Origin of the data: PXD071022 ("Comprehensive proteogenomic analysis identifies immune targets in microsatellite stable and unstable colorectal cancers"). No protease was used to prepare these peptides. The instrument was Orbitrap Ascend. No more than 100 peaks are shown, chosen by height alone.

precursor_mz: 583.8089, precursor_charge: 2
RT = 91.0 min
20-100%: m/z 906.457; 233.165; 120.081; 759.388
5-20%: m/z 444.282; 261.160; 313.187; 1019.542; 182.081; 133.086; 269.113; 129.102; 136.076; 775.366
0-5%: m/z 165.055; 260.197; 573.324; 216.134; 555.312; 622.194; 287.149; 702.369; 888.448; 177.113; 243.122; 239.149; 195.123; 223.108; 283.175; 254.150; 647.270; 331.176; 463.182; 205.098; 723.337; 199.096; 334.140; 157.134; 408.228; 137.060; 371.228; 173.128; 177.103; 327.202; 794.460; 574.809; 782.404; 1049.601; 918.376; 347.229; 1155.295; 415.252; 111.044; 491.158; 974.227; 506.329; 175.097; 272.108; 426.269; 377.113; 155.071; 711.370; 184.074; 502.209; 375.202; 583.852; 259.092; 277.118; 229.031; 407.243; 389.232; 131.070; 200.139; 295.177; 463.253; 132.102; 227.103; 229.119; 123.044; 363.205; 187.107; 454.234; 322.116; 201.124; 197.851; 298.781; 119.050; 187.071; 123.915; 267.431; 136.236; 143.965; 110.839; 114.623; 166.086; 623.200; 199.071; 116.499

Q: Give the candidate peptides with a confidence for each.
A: FLFGEEPSKL
Assignment confidence: very high

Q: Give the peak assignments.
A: 120.081 imm(F); 132.102 y1; 177.103 internal FG-CO; 187.071 internal GE; 205.098 internal FG; 216.134 internal SK; 227.103 internal EP; 233.165 a2; 259.092 internal EE; 260.197 y2; 261.160 b2; 295.177 internal PSK-H2O; 313.187 internal PSK; 334.140 internal FGE; 347.229 y3; 408.228 b3; 426.269 y4-H2O; 444.282 y4; 463.182 internal FGEE; 555.312 y5-H2O; 573.324 y5; 574.809 prec-H2O++; 702.369 y6; 723.337 b6; 759.388 y7; 888.448 y8-H2O; 906.457 y8; 1019.542 y9

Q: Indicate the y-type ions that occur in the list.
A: y1, y2, y3, y4, y5, y6, y7, y8 and y9.